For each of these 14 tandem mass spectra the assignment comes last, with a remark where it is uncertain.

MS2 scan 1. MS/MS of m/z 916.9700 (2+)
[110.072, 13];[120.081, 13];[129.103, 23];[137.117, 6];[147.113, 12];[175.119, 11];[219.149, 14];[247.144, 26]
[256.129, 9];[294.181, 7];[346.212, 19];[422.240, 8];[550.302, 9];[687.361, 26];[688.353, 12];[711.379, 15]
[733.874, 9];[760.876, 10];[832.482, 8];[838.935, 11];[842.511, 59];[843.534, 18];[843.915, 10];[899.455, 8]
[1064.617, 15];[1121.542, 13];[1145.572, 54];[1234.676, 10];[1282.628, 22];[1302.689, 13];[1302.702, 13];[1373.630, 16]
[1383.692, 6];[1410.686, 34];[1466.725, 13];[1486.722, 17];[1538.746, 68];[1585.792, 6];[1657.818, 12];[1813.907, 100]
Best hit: FVVIHDRYDHQQFK isolated at M+1 (firm, 99%)
Explained peaks:
[110.072, 13] [immonium H];[120.081, 13] [immonium F];[129.103, 23] [y1-H2O];[137.117, 6] [?];[147.113, 12] [y1];[175.119, 11] [?];[219.149, 14] [a2];[247.144, 26] [b2]
[256.129, 9] [?];[294.181, 7] [y2];[346.212, 19] [b3];[422.240, 8] [y3];[550.302, 9] [y4];[687.361, 26] [y5];[688.353, 12] [?];[711.379, 15] [b6]
[733.874, 9] [?];[760.876, 10] [b12-H2O 2+];[832.482, 8] [?];[838.935, 11] [?];[842.511, 59] [?];[843.534, 18] [?];[843.915, 10] [?];[899.455, 8] [?]
[1064.617, 15] [?];[1121.542, 13] [y8];[1145.572, 54] [b9];[1234.676, 10] [?];[1282.628, 22] [b10];[1302.689, 13] [?];[1302.702, 13] [?];[1373.630, 16] [y10]
[1383.692, 6] [?];[1410.686, 34] [b11];[1466.725, 13] [?];[1486.722, 17] [y11];[1538.746, 68] [b12];[1585.792, 6] [y12];[1657.818, 12] [?];[1813.907, 100] [?]

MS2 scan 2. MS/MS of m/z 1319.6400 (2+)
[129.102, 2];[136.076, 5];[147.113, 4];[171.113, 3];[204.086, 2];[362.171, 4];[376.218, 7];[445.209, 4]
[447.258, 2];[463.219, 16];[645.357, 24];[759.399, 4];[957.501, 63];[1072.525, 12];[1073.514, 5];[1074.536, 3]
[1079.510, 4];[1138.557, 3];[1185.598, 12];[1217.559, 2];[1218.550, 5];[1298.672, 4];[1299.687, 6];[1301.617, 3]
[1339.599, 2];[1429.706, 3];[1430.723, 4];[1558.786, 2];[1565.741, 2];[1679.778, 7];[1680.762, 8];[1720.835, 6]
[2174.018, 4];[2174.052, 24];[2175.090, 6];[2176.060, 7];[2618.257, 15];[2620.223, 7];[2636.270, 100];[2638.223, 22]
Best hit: TPYTPNNQYQMLLDPTNPTAGTAK isolated at M+2 (firm, 98%)
Explained peaks:
[129.102, 2] [y1-H2O];[136.076, 5] [immonium Y];[147.113, 4] [y1];[171.113, 3] [a2];[204.086, 2] [?];[362.171, 4] [b3];[376.218, 7] [y4];[445.209, 4] [b4-H2O]
[447.258, 2] [y5];[463.219, 16] [b4];[645.357, 24] [y7];[759.399, 4] [y8];[957.501, 63] [y10];[1072.525, 12] [y11];[1073.514, 5] [?];[1074.536, 3] [?]
[1079.510, 4] [?];[1138.557, 3] [?];[1185.598, 12] [y12];[1217.559, 2] [?];[1218.550, 5] [?];[1298.672, 4] [?];[1299.687, 6] [?];[1301.617, 3] [?]
[1339.599, 2] [?];[1429.706, 3] [?];[1430.723, 4] [?];[1558.786, 2] [?];[1565.741, 2] [?];[1679.778, 7] [b14];[1680.762, 8] [?];[1720.835, 6] [?]
[2174.018, 4] [?];[2174.052, 24] [y20];[2175.090, 6] [?];[2176.060, 7] [?];[2618.257, 15] [?];[2620.223, 7] [?];[2636.270, 100] [precursor];[2638.223, 22] [?]

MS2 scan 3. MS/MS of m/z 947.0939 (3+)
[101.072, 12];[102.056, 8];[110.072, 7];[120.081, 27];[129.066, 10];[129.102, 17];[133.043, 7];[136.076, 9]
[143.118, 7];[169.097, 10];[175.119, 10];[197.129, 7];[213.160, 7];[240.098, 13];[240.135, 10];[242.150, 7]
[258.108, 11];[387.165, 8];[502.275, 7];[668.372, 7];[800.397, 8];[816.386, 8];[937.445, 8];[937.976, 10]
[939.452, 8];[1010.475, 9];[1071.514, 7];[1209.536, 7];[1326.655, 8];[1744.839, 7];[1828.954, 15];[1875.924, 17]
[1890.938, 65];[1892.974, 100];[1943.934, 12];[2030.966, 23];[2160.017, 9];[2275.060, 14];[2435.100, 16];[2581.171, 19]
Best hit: EQFC[Carbamidomethyl]NESAQLLENQHFLGSEGSEGK isolated at M+1 (good, 90%)
Explained peaks:
[101.072, 12] [immonium Q];[102.056, 8] [a1];[110.072, 7] [immonium H];[120.081, 27] [immonium F];[129.066, 10] [?];[129.102, 17] [y1-H2O];[133.043, 7] [immonium C(cam)];[136.076, 9] [?]
[143.118, 7] [?];[169.097, 10] [?];[175.119, 10] [?];[197.129, 7] [?];[213.160, 7] [?];[240.098, 13] [b2-H2O];[240.135, 10] [?];[242.150, 7] [?]
[258.108, 11] [b2];[387.165, 8] [b3-H2O];[502.275, 7] [?];[668.372, 7] [?];[800.397, 8] [?];[816.386, 8] [y15 2+];[937.445, 8] [?];[937.976, 10] [?]
[939.452, 8] [?];[1010.475, 9] [y10];[1071.514, 7] [y20-H2O 2+];[1209.536, 7] [?];[1326.655, 8] [?];[1744.839, 7] [y16];[1828.954, 15] [?];[1875.924, 17] [?]
[1890.938, 65] [?];[1892.974, 100] [?];[1943.934, 12] [y18];[2030.966, 23] [y19];[2160.017, 9] [y20];[2275.060, 14] [?];[2435.100, 16] [?];[2581.171, 19] [y23]

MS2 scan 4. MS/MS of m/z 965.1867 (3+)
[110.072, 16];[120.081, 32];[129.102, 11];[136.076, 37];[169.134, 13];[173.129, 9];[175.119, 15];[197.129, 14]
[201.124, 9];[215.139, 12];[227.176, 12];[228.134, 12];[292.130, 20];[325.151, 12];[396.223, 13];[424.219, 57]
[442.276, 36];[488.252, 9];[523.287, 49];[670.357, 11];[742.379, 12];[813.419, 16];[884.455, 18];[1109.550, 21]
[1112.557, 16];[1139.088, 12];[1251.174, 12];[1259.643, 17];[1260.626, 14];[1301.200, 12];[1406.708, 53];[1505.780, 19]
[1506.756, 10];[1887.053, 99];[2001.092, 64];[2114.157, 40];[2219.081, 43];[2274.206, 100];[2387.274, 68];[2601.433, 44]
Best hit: YQTLLC[Carbamidomethyl]INPPLFEVYQTLLSPARR isolated at M+1 (good, 90%)
Explained peaks:
[110.072, 16] [?];[120.081, 32] [immonium F];[129.102, 11] [?];[136.076, 37] [immonium Y];[169.134, 13] [?];[173.129, 9] [internal LS-CO];[175.119, 15] [y1];[197.129, 14] [internal TL-H2O]
[201.124, 9] [internal LS];[215.139, 12] [internal TL];[227.176, 12] [internal LL];[228.134, 12] [internal IN];[292.130, 20] [b2];[325.151, 12] [?];[396.223, 13] [?];[424.219, 57] [?]
[442.276, 36] [?];[488.252, 9] [b4-H2O];[523.287, 49] [?];[670.357, 11] [?];[742.379, 12] [?];[813.419, 16] [?];[884.455, 18] [?];[1109.550, 21] [?]
[1112.557, 16] [?];[1139.088, 12] [?];[1251.174, 12] [?];[1259.643, 17] [?];[1260.626, 14] [?];[1301.200, 12] [y22 2+];[1406.708, 53] [?];[1505.780, 19] [?]
[1506.756, 10] [?];[1887.053, 99] [y16];[2001.092, 64] [y17];[2114.157, 40] [y18];[2219.081, 43] [?];[2274.206, 100] [y19];[2387.274, 68] [y20];[2601.433, 44] [y22]

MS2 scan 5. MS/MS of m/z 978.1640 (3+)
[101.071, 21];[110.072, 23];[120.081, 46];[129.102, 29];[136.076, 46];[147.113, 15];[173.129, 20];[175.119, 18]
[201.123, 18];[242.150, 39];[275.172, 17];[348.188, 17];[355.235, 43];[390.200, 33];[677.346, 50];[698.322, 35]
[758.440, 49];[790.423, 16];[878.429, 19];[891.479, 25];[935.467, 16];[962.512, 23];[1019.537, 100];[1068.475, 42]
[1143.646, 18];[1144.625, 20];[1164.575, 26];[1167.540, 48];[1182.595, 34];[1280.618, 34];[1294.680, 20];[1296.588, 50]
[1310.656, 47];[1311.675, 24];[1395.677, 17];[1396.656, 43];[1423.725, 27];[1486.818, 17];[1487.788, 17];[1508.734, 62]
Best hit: LDPSVC[Carbamidomethyl]ESSHLAVLLGAYGATLSTVDQK isolated at M+1 (good, 90%)
Explained peaks:
[101.071, 21] [immonium Q];[110.072, 23] [immonium H];[120.081, 46] [?];[129.102, 29] [y1-H2O];[136.076, 46] [immonium Y];[147.113, 15] [y1];[173.129, 20] [?];[175.119, 18] [?]
[201.123, 18] [a2];[242.150, 39] [internal LGA];[275.172, 17] [y2];[348.188, 17] [?];[355.235, 43] [internal LLGA];[390.200, 33] [y3];[677.346, 50] [y6];[698.322, 35] [b13 2+]
[758.440, 49] [?];[790.423, 16] [y7];[878.429, 19] [?];[891.479, 25] [y8];[935.467, 16] [?];[962.512, 23] [y9];[1019.537, 100] [y10];[1068.475, 42] [?]
[1143.646, 18] [?];[1144.625, 20] [?];[1164.575, 26] [y11-H2O];[1167.540, 48] [?];[1182.595, 34] [y11];[1280.618, 34] [?];[1294.680, 20] [?];[1296.588, 50] [b12]
[1310.656, 47] [y13];[1311.675, 24] [?];[1395.677, 17] [b13];[1396.656, 43] [?];[1423.725, 27] [y14];[1486.818, 17] [?];[1487.788, 17] [?];[1508.734, 62] [b14]

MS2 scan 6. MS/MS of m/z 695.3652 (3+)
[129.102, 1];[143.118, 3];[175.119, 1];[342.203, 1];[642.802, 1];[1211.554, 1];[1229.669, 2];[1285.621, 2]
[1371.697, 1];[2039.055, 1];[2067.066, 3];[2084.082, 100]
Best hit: [Carbamidomethyl]-LQQVAEERREETAALQR (speculative, 30%); or something else (fair, 70%)
Explained peaks:
[129.102, 1] [?];[143.118, 3] [a1];[175.119, 1] [y1];[342.203, 1] [?];[642.802, 1] [?];[1211.554, 1] [?];[1229.669, 2] [y10];[1285.621, 2] [?]
[1371.697, 1] [?];[2039.055, 1] [?];[2067.066, 3] [?];[2084.082, 100] [precursor]

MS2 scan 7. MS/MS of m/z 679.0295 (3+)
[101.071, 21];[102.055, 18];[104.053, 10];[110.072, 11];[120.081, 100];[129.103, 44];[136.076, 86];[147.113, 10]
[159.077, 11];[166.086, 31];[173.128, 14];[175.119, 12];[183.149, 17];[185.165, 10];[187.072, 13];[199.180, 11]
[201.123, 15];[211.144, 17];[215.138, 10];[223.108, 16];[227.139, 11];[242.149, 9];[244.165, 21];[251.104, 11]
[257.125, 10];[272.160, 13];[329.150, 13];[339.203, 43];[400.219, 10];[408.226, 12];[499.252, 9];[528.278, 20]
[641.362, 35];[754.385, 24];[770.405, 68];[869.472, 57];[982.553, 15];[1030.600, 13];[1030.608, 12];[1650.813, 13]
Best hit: [Carbamidomethyl]-TIQQLEVILGEPLQSYF (good, 85%); or something else (speculative, 15%)
Explained peaks:
[101.071, 21] [immonium Q];[102.055, 18] [immonium E];[104.053, 10] [?];[110.072, 11] [?];[120.081, 100] [immonium F];[129.103, 44] [?];[136.076, 86] [immonium Y];[147.113, 10] [?]
[159.077, 11] [b1];[166.086, 31] [y1];[173.128, 14] [?];[175.119, 12] [?];[183.149, 17] [internal PL-CO];[185.165, 10] [?];[187.072, 13] [internal GE];[199.180, 11] [?]
[201.123, 15] [?];[211.144, 17] [internal PL];[215.138, 10] [?];[223.108, 16] [internal SY-CO];[227.139, 11] [?];[242.149, 9] [internal IQ];[244.165, 21] [a2];[251.104, 11] [internal SY]
[257.125, 10] [internal QQ];[272.160, 13] [b2];[329.150, 13] [y2];[339.203, 43] [internal PLQ];[400.219, 10] [b3];[408.226, 12] [?];[499.252, 9] [internal QQLE];[528.278, 20] [b4]
[641.362, 35] [b5];[754.385, 24] [y6];[770.405, 68] [b6];[869.472, 57] [b7];[982.553, 15] [b8];[1030.600, 13] [?];[1030.608, 12] [?];[1650.813, 13] [?]

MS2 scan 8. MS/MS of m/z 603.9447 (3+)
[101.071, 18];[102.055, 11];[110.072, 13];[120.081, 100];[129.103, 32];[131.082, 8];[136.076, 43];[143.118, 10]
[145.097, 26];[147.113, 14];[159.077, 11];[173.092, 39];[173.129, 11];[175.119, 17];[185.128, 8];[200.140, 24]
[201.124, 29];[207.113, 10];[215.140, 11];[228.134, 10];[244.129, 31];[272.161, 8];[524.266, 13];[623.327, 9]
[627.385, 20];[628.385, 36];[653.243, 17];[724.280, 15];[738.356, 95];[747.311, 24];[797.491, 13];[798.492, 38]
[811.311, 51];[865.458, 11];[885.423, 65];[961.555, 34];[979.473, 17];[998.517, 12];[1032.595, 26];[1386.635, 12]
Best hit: RFGYVDFLSAEDM[Oxidation]DK isolated at M+1 (firm, 99%)
Explained peaks:
[101.071, 18] [?];[102.055, 11] [immonium E];[110.072, 13] [?];[120.081, 100] [immonium F];[129.103, 32] [y1-H2O];[131.082, 8] [internal SA-CO];[136.076, 43] [immonium Y];[143.118, 10] [?]
[145.097, 26] [?];[147.113, 14] [y1];[159.077, 11] [internal SA];[173.092, 39] [?];[173.129, 11] [internal LS-CO];[175.119, 17] [?];[185.128, 8] [?];[200.140, 24] [?]
[201.124, 29] [internal LS];[207.113, 10] [?];[215.140, 11] [?];[228.134, 10] [?];[244.129, 31] [y2-H2O];[272.161, 8] [internal LSA];[524.266, 13] [b4];[623.327, 9] [b5]
[627.385, 20] [?];[628.385, 36] [?];[653.243, 17] [y5];[724.280, 15] [y6];[738.356, 95] [b6];[747.311, 24] [y7-CH4SO];[797.491, 13] [?];[798.492, 38] [?]
[811.311, 51] [y7];[865.458, 11] [?];[885.423, 65] [b7];[961.555, 34] [?];[979.473, 17] [?];[998.517, 12] [b8];[1032.595, 26] [?];[1386.635, 12] [?]

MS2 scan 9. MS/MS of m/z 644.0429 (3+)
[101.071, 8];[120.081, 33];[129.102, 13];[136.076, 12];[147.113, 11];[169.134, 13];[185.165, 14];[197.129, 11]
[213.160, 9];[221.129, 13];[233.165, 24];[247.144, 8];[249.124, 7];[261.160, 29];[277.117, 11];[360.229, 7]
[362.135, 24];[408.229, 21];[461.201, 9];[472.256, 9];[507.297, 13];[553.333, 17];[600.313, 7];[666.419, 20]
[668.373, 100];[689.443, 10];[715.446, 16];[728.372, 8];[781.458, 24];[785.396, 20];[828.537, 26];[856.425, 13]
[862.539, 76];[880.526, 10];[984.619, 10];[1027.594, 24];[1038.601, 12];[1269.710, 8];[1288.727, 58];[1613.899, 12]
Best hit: LVPFGAVQQGAPVLSALPR[Label:13C(6)15N(4)] (tentative, 60%); or something else (tentative, 40%)
Explained peaks:
[101.071, 8] [immonium Q];[120.081, 33] [immonium F];[129.102, 13] [?];[136.076, 12] [?];[147.113, 11] [?];[169.134, 13] [?];[185.165, 14] [a2];[197.129, 11] [?]
[213.160, 9] [b2];[221.129, 13] [?];[233.165, 24] [?];[247.144, 8] [?];[249.124, 7] [?];[261.160, 29] [?];[277.117, 11] [?];[360.229, 7] [?]
[362.135, 24] [?];[408.229, 21] [?];[461.201, 9] [?];[472.256, 9] [internal PFGAV];[507.297, 13] [?];[553.333, 17] [y5];[600.313, 7] [internal PFGAVQ];[666.419, 20] [y6]
[668.373, 100] [?];[689.443, 10] [?];[715.446, 16] [?];[728.372, 8] [?];[781.458, 24] [?];[785.396, 20] [?];[828.537, 26] [?];[856.425, 13] [?]
[862.539, 76] [y8];[880.526, 10] [?];[984.619, 10] [?];[1027.594, 24] [?];[1038.601, 12] [?];[1269.710, 8] [?];[1288.727, 58] [?];[1613.899, 12] [?]

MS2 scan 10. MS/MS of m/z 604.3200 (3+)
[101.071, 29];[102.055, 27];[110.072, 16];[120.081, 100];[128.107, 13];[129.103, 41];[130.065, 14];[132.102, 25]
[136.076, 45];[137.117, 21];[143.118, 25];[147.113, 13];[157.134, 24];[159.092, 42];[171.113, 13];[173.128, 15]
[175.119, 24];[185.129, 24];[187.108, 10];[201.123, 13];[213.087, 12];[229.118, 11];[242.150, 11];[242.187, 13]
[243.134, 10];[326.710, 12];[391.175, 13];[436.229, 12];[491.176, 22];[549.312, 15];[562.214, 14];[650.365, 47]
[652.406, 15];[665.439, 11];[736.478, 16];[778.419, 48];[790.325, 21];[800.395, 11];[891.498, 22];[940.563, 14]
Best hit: WGFLSEAQLQTINFR isolated at M+1 (good, 90%)
Explained peaks:
[101.071, 29] [immonium Q];[102.055, 27] [immonium E];[110.072, 16] [?];[120.081, 100] [immonium F];[128.107, 13] [?];[129.103, 41] [?];[130.065, 14] [?];[132.102, 25] [?]
[136.076, 45] [?];[137.117, 21] [?];[143.118, 25] [?];[147.113, 13] [?];[157.134, 24] [?];[159.092, 42] [immonium W];[171.113, 13] [?];[173.128, 15] [?]
[175.119, 24] [y1];[185.129, 24] [?];[187.108, 10] [?];[201.123, 13] [?];[213.087, 12] [?];[229.118, 11] [?];[242.150, 11] [?];[242.187, 13] [?]
[243.134, 10] [?];[326.710, 12] [?];[391.175, 13] [b3];[436.229, 12] [y3];[491.176, 22] [?];[549.312, 15] [y4];[562.214, 14] [?];[650.365, 47] [y5]
[652.406, 15] [?];[665.439, 11] [?];[736.478, 16] [?];[778.419, 48] [y6];[790.325, 21] [?];[800.395, 11] [?];[891.498, 22] [y7];[940.563, 14] [?]

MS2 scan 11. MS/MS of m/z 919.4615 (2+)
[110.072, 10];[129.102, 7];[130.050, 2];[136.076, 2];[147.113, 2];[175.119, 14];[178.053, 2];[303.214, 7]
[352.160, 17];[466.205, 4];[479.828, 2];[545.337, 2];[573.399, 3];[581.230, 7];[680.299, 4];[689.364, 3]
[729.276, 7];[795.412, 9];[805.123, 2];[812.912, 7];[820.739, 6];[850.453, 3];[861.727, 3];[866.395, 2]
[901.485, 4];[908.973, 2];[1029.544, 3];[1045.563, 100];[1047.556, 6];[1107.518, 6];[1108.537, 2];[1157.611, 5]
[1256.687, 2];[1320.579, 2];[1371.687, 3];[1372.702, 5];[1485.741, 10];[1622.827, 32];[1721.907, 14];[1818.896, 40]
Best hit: DVHNDVQQEQVIEKR isolated at M+1 (firm, 99%)
Explained peaks:
[110.072, 10] [immonium H];[129.102, 7] [?];[130.050, 2] [?];[136.076, 2] [?];[147.113, 2] [?];[175.119, 14] [y1];[178.053, 2] [?];[303.214, 7] [y2]
[352.160, 17] [b3];[466.205, 4] [b4];[479.828, 2] [?];[545.337, 2] [y4];[573.399, 3] [?];[581.230, 7] [b5];[680.299, 4] [b6];[689.364, 3] [?]
[729.276, 7] [?];[795.412, 9] [?];[805.123, 2] [?];[812.912, 7] [?];[820.739, 6] [?];[850.453, 3] [?];[861.727, 3] [?];[866.395, 2] [?]
[901.485, 4] [?];[908.973, 2] [?];[1029.544, 3] [?];[1045.563, 100] [?];[1047.556, 6] [?];[1107.518, 6] [?];[1108.537, 2] [?];[1157.611, 5] [y9]
[1256.687, 2] [y10];[1320.579, 2] [?];[1371.687, 3] [?];[1372.702, 5] [?];[1485.741, 10] [y12];[1622.827, 32] [y13];[1721.907, 14] [y14];[1818.896, 40] [?]

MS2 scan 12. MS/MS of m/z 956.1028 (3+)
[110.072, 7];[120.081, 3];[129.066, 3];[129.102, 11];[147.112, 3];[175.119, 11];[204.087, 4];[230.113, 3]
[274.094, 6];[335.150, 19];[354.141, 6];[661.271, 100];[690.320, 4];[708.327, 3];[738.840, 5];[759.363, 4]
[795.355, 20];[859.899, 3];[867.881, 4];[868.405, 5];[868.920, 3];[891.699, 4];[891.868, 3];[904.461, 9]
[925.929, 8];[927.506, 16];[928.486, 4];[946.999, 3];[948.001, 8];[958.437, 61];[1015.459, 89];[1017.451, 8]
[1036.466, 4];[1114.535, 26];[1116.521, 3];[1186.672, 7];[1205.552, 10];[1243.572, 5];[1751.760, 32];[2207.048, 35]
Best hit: SEHPASVSPPDTSTTQEVGPSLPGGDC[Carbamidomethyl]R isolated at M+1 (good, 90%)
Explained peaks:
[110.072, 7] [immonium H];[120.081, 3] [?];[129.066, 3] [?];[129.102, 11] [?];[147.112, 3] [?];[175.119, 11] [y1];[204.087, 4] [?];[230.113, 3] [internal TQ]
[274.094, 6] [?];[335.150, 19] [y2];[354.141, 6] [b3];[661.271, 100] [y6];[690.320, 4] [b7-H2O];[708.327, 3] [b7];[738.840, 5] [b15-H2O 2+];[759.363, 4] [?]
[795.355, 20] [b8];[859.899, 3] [?];[867.881, 4] [b17-NH3 2+];[868.405, 5] [?];[868.920, 3] [?];[891.699, 4] [?];[891.868, 3] [?];[904.461, 9] [?]
[925.929, 8] [b18 2+];[927.506, 16] [?];[928.486, 4] [?];[946.999, 3] [?];[948.001, 8] [?];[958.437, 61] [y9];[1015.459, 89] [y10];[1017.451, 8] [?]
[1036.466, 4] [?];[1114.535, 26] [y11];[1116.521, 3] [?];[1186.672, 7] [?];[1205.552, 10] [b12];[1243.572, 5] [y12];[1751.760, 32] [b17];[2207.048, 35] [?]

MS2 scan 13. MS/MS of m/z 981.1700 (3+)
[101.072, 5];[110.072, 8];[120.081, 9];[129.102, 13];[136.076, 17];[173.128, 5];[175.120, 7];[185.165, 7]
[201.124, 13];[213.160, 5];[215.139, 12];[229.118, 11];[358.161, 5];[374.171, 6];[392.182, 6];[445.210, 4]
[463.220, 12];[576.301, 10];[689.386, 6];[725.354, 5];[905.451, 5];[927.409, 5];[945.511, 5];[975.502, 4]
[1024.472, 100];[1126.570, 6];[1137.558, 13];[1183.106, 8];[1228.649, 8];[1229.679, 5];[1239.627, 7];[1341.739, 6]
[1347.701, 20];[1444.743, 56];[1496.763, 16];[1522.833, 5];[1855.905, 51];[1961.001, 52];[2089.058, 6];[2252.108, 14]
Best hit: EVYALLYSDKKDAPPLLPSDTTQGYR isolated at M+1 (firm, 99%)
Explained peaks:
[101.072, 5] [immonium Q];[110.072, 8] [?];[120.081, 9] [?];[129.102, 13] [?];[136.076, 17] [immonium Y];[173.128, 5] [?];[175.120, 7] [y1];[185.165, 7] [?]
[201.124, 13] [a2];[213.160, 5] [?];[215.139, 12] [?];[229.118, 11] [b2];[358.161, 5] [?];[374.171, 6] [b3-H2O];[392.182, 6] [b3];[445.210, 4] [b4-H2O]
[463.220, 12] [b4];[576.301, 10] [b5];[689.386, 6] [b6];[725.354, 5] [y6];[905.451, 5] [?];[927.409, 5] [y8];[945.511, 5] [?];[975.502, 4] [?]
[1024.472, 100] [y9];[1126.570, 6] [y20 2+];[1137.558, 13] [y10];[1183.106, 8] [y21 2+];[1228.649, 8] [?];[1229.679, 5] [?];[1239.627, 7] [y22 2+];[1341.739, 6] [?]
[1347.701, 20] [y12];[1444.743, 56] [y13];[1496.763, 16] [b13];[1522.833, 5] [?];[1855.905, 51] [?];[1961.001, 52] [?];[2089.058, 6] [y19];[2252.108, 14] [y20]

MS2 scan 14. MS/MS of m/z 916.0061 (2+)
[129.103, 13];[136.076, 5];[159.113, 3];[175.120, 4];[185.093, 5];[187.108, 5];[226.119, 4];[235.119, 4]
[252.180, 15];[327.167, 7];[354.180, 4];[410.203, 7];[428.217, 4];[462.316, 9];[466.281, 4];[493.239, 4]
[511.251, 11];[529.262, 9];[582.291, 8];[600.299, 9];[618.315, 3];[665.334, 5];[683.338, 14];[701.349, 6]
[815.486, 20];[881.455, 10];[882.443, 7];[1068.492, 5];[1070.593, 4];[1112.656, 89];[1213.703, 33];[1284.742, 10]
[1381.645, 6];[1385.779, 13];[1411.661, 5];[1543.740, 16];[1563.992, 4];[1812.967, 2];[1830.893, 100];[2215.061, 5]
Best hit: AATTTTATPVTPQQPIPK[Label:13C(6)15N(2)] (good, 90%)
Explained peaks:
[129.103, 13] [?];[136.076, 5] [?];[159.113, 3] [?];[175.120, 4] [?];[185.093, 5] [?];[187.108, 5] [?];[226.119, 4] [b3-H2O];[235.119, 4] [?]
[252.180, 15] [y2];[327.167, 7] [b4-H2O];[354.180, 4] [internal PQQ];[410.203, 7] [?];[428.217, 4] [b5-H2O];[462.316, 9] [y4];[466.281, 4] [?];[493.239, 4] [?]
[511.251, 11] [?];[529.262, 9] [b6-H2O];[582.291, 8] [?];[600.299, 9] [b7-H2O];[618.315, 3] [b7];[665.334, 5] [?];[683.338, 14] [?];[701.349, 6] [b8-H2O]
[815.486, 20] [y7];[881.455, 10] [?];[882.443, 7] [?];[1068.492, 5] [?];[1070.593, 4] [?];[1112.656, 89] [y10];[1213.703, 33] [y11];[1284.742, 10] [y12]
[1381.645, 6] [?];[1385.779, 13] [y13];[1411.661, 5] [?];[1543.740, 16] [?];[1563.992, 4] [?];[1812.967, 2] [?];[1830.893, 100] [?];[2215.061, 5] [?]

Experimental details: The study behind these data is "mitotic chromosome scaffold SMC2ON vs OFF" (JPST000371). In terms of species, the sample is from Gallus gallus. The study compares the protein composition of mitotic chromosome scaffolds from chicken cells with the condensin subunit SMC2 switched on or off. It uses SILAC labelling so that both conditions are mixed and quantified within the same runs. The proteins had been digested by trypsin. For these measurements the instrument was LTQ Orbitrap Velos.